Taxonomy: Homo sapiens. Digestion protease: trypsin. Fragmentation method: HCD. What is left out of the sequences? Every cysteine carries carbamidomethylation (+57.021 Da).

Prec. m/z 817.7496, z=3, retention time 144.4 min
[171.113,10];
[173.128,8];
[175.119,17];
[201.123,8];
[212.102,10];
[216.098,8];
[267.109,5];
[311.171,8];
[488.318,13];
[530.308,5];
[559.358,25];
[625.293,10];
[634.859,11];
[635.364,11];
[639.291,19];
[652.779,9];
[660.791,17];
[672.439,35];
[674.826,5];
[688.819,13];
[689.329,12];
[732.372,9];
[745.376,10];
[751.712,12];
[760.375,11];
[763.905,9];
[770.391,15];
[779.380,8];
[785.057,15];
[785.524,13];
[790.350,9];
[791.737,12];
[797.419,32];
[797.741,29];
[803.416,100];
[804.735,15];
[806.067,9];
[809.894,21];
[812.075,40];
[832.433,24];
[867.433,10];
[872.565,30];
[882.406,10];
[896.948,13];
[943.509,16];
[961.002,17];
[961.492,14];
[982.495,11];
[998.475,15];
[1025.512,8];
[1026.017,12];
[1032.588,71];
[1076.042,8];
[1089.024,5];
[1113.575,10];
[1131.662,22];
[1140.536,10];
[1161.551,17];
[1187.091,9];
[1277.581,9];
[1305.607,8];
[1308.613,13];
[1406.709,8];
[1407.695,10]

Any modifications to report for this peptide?
Yes - carbamylation on the N-terminus.

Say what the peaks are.
- y1, 175.119
- y4, 488.318
- y5, 559.358
- y11^2+, 634.859
- y11^2+ isotope, 635.364
- b11^2+, 660.791
- y6, 672.439
- y13^2+, 763.905
- y20^3+, 770.391
- y7, 785.524
- b13^2+, 790.350
- parent-NH3^3+, 812.075
- y14^2+, 832.433
- y8, 872.565
- y15^2+, 896.948
- y16^2+, 961.002
- y17^2+, 1025.512
- y17^2+ isotope, 1026.017
- y9, 1032.588
- y18^2+, 1076.042
- y10, 1131.662

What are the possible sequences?
#1 [+43.0058]-VGTTEKEHEEHVCSILASLLR - 99%